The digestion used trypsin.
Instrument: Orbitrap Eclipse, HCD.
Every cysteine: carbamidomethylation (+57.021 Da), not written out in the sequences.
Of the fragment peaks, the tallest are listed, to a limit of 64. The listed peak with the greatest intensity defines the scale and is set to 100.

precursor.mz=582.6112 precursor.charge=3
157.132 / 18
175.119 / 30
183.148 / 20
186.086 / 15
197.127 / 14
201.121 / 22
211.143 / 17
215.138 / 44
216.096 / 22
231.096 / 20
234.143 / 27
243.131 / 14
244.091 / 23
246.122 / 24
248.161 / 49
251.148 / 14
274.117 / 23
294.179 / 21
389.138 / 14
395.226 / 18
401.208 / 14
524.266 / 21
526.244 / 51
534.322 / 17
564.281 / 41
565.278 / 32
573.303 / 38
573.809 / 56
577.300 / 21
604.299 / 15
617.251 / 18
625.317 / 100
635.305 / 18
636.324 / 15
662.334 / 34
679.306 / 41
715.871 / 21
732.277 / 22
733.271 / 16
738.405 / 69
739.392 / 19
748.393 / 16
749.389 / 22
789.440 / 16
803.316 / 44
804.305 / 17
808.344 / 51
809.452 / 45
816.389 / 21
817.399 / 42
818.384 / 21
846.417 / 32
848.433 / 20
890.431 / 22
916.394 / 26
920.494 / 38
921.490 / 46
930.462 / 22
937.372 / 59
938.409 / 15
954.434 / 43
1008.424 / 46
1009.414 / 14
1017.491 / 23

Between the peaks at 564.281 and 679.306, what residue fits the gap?
The separation is 115.025, consistent with aspartate (D) at residue mass 115.027.

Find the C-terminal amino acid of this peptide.
K (lysine).

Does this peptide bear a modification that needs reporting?
No, nothing to report.

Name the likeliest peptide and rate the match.
  KGTNYDEEALTETFK - secure

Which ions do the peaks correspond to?
m/z 294.179: y2
m/z 395.226: y3
m/z 524.266: y4
m/z 625.317: y5
m/z 738.405: y6
m/z 809.452: y7
m/z 401.208: b4
m/z 564.281: b5
m/z 679.306: b6
m/z 808.344: b7
m/z 937.372: b8
m/z 1008.424: b9

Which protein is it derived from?
Caspase-8 (Casp8, B2CMK5), residues 264 to 278.